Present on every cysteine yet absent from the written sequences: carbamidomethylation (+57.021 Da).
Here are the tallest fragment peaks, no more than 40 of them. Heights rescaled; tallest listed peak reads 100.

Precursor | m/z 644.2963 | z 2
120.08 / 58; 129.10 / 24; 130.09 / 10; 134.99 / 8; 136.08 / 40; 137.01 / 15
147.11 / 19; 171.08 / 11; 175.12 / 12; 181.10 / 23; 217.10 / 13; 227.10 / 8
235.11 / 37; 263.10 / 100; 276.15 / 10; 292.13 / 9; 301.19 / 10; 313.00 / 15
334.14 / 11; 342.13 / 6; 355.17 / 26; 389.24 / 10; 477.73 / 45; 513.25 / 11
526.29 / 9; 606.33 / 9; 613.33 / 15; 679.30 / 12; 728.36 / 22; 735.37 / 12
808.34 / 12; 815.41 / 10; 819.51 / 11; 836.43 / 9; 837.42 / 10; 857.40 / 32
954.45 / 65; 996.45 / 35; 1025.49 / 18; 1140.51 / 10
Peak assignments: imm F = 120.08, y(1)-H2O = 129.10, y(1)-NH3 = 130.09, y(1) = 147.11, internal-PE = 227.10, a(2) = 235.11, b(2) = 263.10, y(2) = 276.15, b(3) = 334.14, internal-PED = 342.13, y(3) = 389.24, y(8) 2+ = 477.73, y(9) 2+ = 513.25, y(4) = 526.29, y(5) = 613.33, internal-PEDSHL = 679.30, y(6) = 728.36, y(7) = 857.40, y(8) = 954.45, y(9) = 1025.49, y(10) = 1140.51
Candidate sequences:
1) FDAPEDSHLEK, probability 99%
Mods: none; Elemental formula: C56H82N14O21; Theoretical neutral mass: 1286.5779 Da; Precursor error: +0.1 ppm; Measured neutral mass: 1286.578 Da; Residues the ladder does not order: none

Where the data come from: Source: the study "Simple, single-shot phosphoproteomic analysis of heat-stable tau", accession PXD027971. The study covers Macaca mulatta and Rattus norvegicus. Sample details: material: dorsolateral prefrontal cortex; time: 19.5 years of age; age group: aged, low tau phosphorylation; extract: heat-stable fraction, total lysate (unenriched). Digestion protease: trypsin. What were the spectra measured on? Q Exactive.